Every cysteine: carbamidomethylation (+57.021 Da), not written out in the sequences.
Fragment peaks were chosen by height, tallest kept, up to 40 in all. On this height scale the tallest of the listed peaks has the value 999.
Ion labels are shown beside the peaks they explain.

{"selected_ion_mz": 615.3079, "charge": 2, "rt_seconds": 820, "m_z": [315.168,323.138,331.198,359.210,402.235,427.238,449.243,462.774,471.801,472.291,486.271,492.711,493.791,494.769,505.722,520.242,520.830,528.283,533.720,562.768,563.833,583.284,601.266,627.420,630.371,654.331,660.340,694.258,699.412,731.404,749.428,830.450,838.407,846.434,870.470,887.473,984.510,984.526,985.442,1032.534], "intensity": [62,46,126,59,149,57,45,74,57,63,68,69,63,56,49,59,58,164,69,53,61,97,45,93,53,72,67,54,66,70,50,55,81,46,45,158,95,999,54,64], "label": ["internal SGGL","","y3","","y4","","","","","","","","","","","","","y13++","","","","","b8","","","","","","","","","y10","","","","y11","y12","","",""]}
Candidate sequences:
* SSAPGGGSGGLAPSK - 99%
Chemical formula: C50H84N16O20
Theoretical neutral mass: 1228.6048 Da
Mass error: -2.9 ppm
Matched intensity: 23%
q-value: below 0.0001
Precursor neutral mass: 1228.601 Da

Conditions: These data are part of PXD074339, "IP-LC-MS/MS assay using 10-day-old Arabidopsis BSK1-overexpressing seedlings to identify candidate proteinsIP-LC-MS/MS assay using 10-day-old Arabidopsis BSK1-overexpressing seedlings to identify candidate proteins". Sampled organism(s): Arabidopsis thaliana. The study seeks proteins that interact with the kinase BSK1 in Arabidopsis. The sample: material: seedlings; time: 10 days; extract: anti-GFP immunoprecipitation. Proteolysis was carried out with trypsin. Instrument used: timsTOF Pro. Fragmentation used: CID.